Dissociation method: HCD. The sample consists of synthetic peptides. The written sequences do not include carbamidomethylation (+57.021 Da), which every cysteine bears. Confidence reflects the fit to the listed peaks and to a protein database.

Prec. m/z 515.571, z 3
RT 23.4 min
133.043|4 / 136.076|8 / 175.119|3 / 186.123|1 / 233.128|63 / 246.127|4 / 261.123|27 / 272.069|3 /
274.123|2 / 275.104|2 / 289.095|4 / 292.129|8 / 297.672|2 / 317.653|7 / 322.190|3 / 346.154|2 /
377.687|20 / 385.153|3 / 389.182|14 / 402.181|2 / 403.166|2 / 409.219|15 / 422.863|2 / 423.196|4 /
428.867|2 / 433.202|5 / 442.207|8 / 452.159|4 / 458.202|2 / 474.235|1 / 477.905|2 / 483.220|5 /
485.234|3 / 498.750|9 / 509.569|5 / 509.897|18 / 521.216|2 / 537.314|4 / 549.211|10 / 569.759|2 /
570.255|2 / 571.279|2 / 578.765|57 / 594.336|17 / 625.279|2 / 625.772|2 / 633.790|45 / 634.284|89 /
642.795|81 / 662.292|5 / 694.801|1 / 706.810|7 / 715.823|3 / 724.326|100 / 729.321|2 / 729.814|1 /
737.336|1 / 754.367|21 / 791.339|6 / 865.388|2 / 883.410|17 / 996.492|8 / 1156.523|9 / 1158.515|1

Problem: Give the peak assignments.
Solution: 724.33 y11(2+), 634.28 y10-NH3(2+), 642.80 y10(2+), 233.13 a2, 578.77 y9(2+), 633.79 y10-H2O(2+), 261.12 b2, 754.37 y6, 377.69 y6(2+), 509.90 p-NH3(3+), 883.41 y7, 594.34 y5, 409.22 y3, 389.18 b3, 549.21 b4, 498.75 y8(2+), 1156.52 y9, 292.13 YQ internal, 996.49 y8, 442.21 y7(2+), 136.08 Y immonium, 791.34 b6, 662.29 b5, 509.57 p-H2O(3+), 483.22 y11(3+), 433.20 y7-H2O(2+), 133.04 C(cam) immonium, 537.31 y4, 289.10 QC internal, 246.13 CI-CO internal, 452.16 YQC internal, 175.12 y1, 385.15 CIE-H2O internal, 322.19 y2, 570.26 y9-NH3(2+), 569.76 y9-H2O(2+), 297.67 y5(2+), 521.22 a4, 403.17 CIE internal, 402.18 QCI internal, 274.12 CI internal, 428.87 y10(3+), 346.15 CGK internal, 186.12 GK internal, 737.34 y6-NH3

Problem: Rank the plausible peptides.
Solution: PYQCIECGKSFR, probability 99%